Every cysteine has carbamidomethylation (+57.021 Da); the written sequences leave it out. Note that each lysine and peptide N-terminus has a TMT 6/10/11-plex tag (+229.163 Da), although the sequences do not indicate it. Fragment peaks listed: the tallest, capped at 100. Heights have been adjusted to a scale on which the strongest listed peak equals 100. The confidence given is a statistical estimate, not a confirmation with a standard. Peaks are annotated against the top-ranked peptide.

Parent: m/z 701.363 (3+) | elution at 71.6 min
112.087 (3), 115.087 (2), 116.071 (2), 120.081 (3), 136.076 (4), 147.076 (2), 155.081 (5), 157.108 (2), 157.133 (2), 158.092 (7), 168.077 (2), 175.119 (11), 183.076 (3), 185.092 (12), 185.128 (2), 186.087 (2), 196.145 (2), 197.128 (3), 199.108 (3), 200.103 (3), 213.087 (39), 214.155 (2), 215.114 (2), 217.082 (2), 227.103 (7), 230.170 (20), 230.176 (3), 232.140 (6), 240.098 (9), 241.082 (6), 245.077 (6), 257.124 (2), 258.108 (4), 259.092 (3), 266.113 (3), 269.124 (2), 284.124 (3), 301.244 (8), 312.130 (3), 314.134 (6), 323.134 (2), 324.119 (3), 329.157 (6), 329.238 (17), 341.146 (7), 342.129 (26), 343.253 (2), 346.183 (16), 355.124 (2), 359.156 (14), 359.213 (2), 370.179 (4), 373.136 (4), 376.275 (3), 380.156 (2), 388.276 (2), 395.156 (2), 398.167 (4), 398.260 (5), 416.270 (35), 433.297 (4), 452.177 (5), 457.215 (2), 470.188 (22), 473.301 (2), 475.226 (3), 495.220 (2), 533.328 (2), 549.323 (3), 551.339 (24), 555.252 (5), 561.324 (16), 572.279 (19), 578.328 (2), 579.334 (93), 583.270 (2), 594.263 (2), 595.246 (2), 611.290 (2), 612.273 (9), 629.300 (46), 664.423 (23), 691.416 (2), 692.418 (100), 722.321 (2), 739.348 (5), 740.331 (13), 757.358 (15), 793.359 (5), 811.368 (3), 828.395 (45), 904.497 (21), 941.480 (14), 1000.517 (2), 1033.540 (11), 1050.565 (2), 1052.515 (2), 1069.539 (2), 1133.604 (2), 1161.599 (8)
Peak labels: 175.12 = y1 +R, 232.14 = y2 +G, 346.18 = y3 +N, 475.23 = y4 +E, 572.28 = y5 +P, 629.30 = y6 +G, 757.36 = y7 +Q, 828.40 = y8 +A, 941.48 = y9 +I, 1069.54 = y10 +Q, 329.24 = b1 +V, 416.27 = b2 +S, 579.33 = b3 +Y, 692.42 = b4 +I, 904.50 = b6 +PD, 1033.54 = b7 +E, 1161.60 = b8 +Q, 157.11 = y1-H2O, 158.09 = y1-NH3, 215.11 = y2-NH3, 329.16 = y3-NH3, 457.22 = y4-H2O, 555.25 = y5-NH3, 611.29 = y6-H2O, 612.27 = y6-NH3, 739.35 = y7-H2O, 740.33 = y7-NH3, 370.18 = y7-H2O++, 811.37 = y8-NH3, 1052.52 = y10-NH3, 398.26 = b2-H2O, 561.32 = b3-H2O, 301.24 = a1, 388.28 = a2, 551.34 = a3, 664.42 = a4, 1133.60 = a8, 155.08 = internal-GP, 157.13 = internal-IA-CO, 185.09 = internal-PD-CO, 185.13 = internal-IA, 186.09 = internal-QG, 199.11 = internal-PE-CO, 200.10 = internal-AQ, 213.09 = internal-PD, 217.08 = internal-DE-CO, 227.10 = internal-PE, 240.10 = internal-EQ-H2O, 245.08 = internal-DE, 257.12 = internal-AQG, 258.11 = internal-EQ, 266.11 = internal-GPE-H2O, 284.12 = internal-GPE, 323.13 = internal-PEN-H2O, 324.12 = internal-PDE-H2O, 341.15 = internal-PEN, 342.13 = internal-PDE, 355.12 = internal-DEQ-H2O, 373.14 = internal-DEQ, 398.17 = internal-GPEN, 470.19 = internal-PDEQ, 583.27 = internal-PDEQI, 112.09 = Imm-R-NH3, 136.08 = Imm-Y, 230.17 = tag ion
First choice: VSYIPDEQIAQGPENGR
Reliability: 0.99
Other possibilities: n/a
PTMs: only the fixed ones | Matched intensity: 89% | Bonds covered: 15 of 16 | Measured neutral mass: 2101.067 Da | Stretches of unproven order: P5-D6

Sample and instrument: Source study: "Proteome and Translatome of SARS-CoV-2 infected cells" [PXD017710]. The sample derives from Homo sapiens. Experimental condition: run type: fraction series; material: cells; fraction: 2. Proteins were digested with trypsin. Precursors were fragmented using HCD; instrument: Q Exactive HF.